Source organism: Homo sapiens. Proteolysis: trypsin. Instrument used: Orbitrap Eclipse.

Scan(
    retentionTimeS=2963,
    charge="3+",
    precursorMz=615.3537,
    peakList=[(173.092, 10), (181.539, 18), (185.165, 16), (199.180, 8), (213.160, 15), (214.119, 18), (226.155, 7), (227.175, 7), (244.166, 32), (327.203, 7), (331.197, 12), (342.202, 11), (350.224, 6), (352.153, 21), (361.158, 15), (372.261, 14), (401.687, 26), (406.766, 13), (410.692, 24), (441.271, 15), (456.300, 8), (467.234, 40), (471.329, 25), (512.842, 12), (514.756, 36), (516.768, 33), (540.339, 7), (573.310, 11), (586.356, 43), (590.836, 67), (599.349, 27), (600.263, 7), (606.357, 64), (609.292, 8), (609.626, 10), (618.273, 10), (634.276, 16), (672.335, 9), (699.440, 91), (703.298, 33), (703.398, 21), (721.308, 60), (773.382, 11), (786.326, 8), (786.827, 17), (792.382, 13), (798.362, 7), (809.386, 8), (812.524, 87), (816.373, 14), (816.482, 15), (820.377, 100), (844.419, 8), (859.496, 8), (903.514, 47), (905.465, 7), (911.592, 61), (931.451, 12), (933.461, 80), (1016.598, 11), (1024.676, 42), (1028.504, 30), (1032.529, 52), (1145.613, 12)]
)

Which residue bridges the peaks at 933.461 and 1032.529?
The separation is 99.068, consistent with valine (V) at residue mass 99.068.

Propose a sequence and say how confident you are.
RYCPNSVLVIIDVKPK
Reliability: 0.99

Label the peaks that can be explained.
y2 (244.166); y3 (372.261); y4 (471.329); y5 (586.356); y6 (699.440); y6^2+ (350.224); y7 (812.524); y7^2+ (406.766); y8 (911.592); y8^2+ (456.300); y9 (1024.676); y9^2+ (512.842); b5 (634.276); b6 (721.308); b6^2+ (361.158); b7 (820.377); b7^2+ (410.692); b8 (933.461); b8^2+ (467.234); b9 (1032.529); b9^2+ (516.768); b10 (1145.613); b10^2+ (573.310); y2-18 (226.155); b6-18 (703.298); b6-18^2+ (352.153); b7-18^2+ (401.687); a7 (792.382); a8 (905.465); VL-28 internal (185.165); II-28 internal (199.180); VL internal (213.160); II internal (227.175); IID internal (342.202); VIID internal (441.271)

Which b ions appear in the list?
b5, b6, b7, b8, b9 and b10.

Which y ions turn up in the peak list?
y2, y3, y4, y5, y6, y7, y8 and y9.

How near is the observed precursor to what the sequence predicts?
The m/z should be 615.3536 in theory, so the error is +0.2 ppm.

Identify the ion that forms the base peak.
For m/z 820.377, the assignment is b7: the first 7 residues (RYCPNSV), charge 1+.